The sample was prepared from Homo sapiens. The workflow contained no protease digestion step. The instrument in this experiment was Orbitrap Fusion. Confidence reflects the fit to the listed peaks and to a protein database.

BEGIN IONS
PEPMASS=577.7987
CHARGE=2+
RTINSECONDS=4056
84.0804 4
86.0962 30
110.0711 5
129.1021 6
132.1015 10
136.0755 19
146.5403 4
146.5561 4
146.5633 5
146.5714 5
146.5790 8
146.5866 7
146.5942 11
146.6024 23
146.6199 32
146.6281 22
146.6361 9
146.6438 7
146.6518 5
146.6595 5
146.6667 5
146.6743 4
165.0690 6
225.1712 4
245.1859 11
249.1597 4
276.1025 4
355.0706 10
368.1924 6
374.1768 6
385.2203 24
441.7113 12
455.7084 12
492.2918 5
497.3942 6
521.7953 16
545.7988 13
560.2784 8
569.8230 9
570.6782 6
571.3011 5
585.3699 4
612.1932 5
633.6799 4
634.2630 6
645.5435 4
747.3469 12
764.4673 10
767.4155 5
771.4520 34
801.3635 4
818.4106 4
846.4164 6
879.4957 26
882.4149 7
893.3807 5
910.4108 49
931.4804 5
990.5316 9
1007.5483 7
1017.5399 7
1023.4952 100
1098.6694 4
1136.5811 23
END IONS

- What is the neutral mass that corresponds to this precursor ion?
  Applying (m/z − 1.00728) × 2 yields 1153.583 Da.

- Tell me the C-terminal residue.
  Leucine or isoleucine, i.e. L/I.

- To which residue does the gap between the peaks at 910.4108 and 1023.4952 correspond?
  The peaks are 113.0844 apart, matching leucine or isoleucine (L/I) with residue mass 113.0841.

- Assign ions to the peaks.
  86.0962 immonium L/I; 132.1015 y1+; 136.0755 immonium Y; 245.1859 y2+; 276.1025 b2+; 374.1768 b6++; 455.7084 b7++; 545.7988 precursor-CH4SO++; 634.2630 b5+; 747.3469 b6+; 764.4673 y6+; 846.4164 b7-CH4SO+; 879.4957 y7+; 882.4149 a7+; 893.3807 b7-NH3+; 910.4108 b7+; 990.5316 y8-NH3+; 1007.5483 y8+; 1023.4952 b8+

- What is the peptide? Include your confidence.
  * M(+15.99)QDSRLYLI - 99%
Likely also present: RLDWPVRTL (2+), giving 385.2203 b3+; 571.3011 b4+; 585.3699 y5+; 771.4520 y6+